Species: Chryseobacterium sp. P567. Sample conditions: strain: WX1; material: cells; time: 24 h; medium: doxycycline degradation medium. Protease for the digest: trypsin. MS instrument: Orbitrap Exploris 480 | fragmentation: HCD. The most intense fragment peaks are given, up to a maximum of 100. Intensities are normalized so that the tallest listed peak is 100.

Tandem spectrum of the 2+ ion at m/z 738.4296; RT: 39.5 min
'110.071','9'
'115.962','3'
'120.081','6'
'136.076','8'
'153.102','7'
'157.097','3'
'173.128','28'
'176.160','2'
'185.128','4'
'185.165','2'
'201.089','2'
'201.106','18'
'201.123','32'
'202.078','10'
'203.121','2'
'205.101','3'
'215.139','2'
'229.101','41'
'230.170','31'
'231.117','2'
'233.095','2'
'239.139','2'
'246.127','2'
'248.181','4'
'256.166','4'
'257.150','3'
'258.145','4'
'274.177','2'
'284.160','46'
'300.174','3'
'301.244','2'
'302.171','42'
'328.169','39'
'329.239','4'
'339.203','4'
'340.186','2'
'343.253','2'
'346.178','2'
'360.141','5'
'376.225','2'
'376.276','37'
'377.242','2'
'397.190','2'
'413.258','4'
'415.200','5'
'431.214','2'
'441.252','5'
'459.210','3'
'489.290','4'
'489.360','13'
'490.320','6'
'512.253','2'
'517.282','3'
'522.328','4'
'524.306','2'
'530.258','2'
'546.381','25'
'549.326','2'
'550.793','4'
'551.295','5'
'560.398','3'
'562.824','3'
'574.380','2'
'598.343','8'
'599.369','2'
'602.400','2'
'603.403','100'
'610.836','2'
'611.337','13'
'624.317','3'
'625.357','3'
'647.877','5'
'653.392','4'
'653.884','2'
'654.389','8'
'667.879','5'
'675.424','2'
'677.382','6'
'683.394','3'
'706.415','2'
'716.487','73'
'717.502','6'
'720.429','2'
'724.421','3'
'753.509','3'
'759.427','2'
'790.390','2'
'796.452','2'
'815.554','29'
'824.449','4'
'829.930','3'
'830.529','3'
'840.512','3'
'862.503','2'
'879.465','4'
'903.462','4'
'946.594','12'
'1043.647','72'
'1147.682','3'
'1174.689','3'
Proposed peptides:
1. SLTMPMVIGGLK[+229.1629] (99%)
Chemical formula: C63[13C]4H119N14[15N]O17S2; Mass error: -0.5 ppm; Residues whose order the peaks leave open: S1-L2
Peak annotations: 603.403 y4, 716.487 y5, 1043.647 y8, 284.160 b3-H2O, 302.171 b3, 229.101 internal MP, 328.169 internal PMV, 376.276 y1, 201.123 b2, 230.170 cleaved tag, 815.554 y6, 173.128 a2, 546.381 y3, 201.106 internal MP-CO, 489.360 y2, 946.594 y7, 360.141 internal MPM, 415.200 b4-H2O, 441.252 internal PMVI, 522.328 y8++, 205.101 internal TM-CO, 1174.689 y9, 459.210 internal MPMV, 512.253 b5-H2O, 346.178 internal LTM, 231.117 internal MV, 233.095 internal TM, 215.139 internal LT, 203.121 internal MV-CO, 274.177 a3